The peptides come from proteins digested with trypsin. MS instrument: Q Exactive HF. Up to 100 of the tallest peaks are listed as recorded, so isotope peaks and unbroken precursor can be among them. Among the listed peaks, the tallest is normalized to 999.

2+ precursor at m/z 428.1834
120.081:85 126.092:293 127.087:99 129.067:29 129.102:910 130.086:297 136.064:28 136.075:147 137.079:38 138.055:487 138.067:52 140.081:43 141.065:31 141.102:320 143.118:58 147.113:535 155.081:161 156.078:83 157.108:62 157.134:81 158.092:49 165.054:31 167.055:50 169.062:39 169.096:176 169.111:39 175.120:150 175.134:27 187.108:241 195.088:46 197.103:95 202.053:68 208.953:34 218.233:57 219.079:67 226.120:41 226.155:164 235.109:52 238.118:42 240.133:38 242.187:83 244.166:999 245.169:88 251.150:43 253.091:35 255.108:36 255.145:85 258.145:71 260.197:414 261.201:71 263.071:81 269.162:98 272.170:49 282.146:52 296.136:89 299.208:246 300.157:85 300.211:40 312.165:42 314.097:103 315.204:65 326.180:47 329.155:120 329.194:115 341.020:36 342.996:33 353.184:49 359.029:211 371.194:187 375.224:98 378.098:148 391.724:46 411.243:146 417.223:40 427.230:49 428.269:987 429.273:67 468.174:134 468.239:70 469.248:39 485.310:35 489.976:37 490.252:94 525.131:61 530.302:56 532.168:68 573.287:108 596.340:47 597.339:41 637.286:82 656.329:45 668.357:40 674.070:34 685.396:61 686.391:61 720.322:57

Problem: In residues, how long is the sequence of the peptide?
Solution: It has 7 residues.

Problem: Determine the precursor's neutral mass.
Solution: The expression (m/z − 1.00728) × 2 evaluates to 854.352 Da.

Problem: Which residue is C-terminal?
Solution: Lysine (K)

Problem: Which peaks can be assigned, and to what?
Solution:
ion	m/z
y1	147.113
y2	260.197
y3	375.224
y4	490.252
y5	637.286
b2	219.079
y1-H2O	129.102
y1-NH3	130.086
y2-H2O	242.187
y5-CH4SO	573.287
y6-CH4SO	720.322
b2-CH4SO	155.081
b5-CH4SO	532.168
y2 isotope	261.201

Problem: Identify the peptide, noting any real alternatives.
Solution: {"AM(ox)M(ox)DDLK": 0.99}

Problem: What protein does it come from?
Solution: Antigenic cell wall galactomannoprotein (AFUA_6G11710, Q4WLZ9, Aspergillus fumigatus), residues 127 to 133; number of other genes with the same peptide: 3.

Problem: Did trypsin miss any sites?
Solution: No site was missed.

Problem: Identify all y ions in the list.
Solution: y1, y2, y3, y4 and y5.

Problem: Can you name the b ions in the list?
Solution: b2.